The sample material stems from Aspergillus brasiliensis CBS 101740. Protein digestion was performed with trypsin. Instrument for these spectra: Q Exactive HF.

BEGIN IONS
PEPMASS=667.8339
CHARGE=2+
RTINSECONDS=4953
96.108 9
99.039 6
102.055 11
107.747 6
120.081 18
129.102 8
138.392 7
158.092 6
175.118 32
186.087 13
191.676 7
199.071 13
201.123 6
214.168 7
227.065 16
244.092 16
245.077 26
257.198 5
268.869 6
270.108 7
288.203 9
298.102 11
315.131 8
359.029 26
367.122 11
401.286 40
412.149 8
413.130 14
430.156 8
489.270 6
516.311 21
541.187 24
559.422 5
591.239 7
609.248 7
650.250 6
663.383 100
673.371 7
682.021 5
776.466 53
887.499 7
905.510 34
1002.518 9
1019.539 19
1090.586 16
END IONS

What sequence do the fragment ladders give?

The precursor appears at m/z 667.8339 with charge 2+; its neutral mass is 1333.653 Da.

Series: y; read from: C-terminus; start: water plus a proton (19.018):
y1 175.118: +156.100 = R
y2 288.203: +113.085 = L/I
y3 401.286: +113.083 = L/I
y4 516.311: +115.025 = D
y5 663.383: +147.072 = F
y6 776.466: +113.083 = L/I
y7 905.510: +129.044 = E
y8 1019.539: +114.029 = N
y9 1090.586: +71.047 = A
MH+ minus the last y ion: 244.07 = maybe D + E, or M(+15.99) + P; order not shown

b ladder as read from the N-terminus, with a proton (1.007) as the base:
b2 245.077: +244.070 = maybe D + E, or M(+15.99) + P; order not shown
b4 430.156: +185.079 = maybe A + N, or G + Q; order not shown

These steps get as far as [244.070]ANELFDLLR, leaving the gaps open. Any L could be I.

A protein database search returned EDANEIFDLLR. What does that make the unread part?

- ED: calculated 244.070, observed 244.070
Its calculated mass is 1333.651 Da, and the precursor gives 1333.653.

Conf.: high, 99%
Labelled peaks: 175.118 (y1), 288.203 (y2), 401.286 (y3), 516.311 (y4), 663.383 (y5), 776.466 (y6), 905.510 (y7), 1019.539 (y8), 1090.586 (y9), 245.077 (b2), 430.156 (b4), 158.092 (y1-NH3), 887.499 (y7-H2O), 1002.518 (y8-NH3), 227.065 (b2-H2O), 298.102 (b3-H2O), 412.149 (b4-H2O), 413.130 (b4-NH3), 541.187 (b5-H2O), 102.055 (a1), 186.087 (AN internal), 244.092 (NE internal), 315.131 (ANE internal), 489.270 (IFDL internal), 120.081 (immonium F)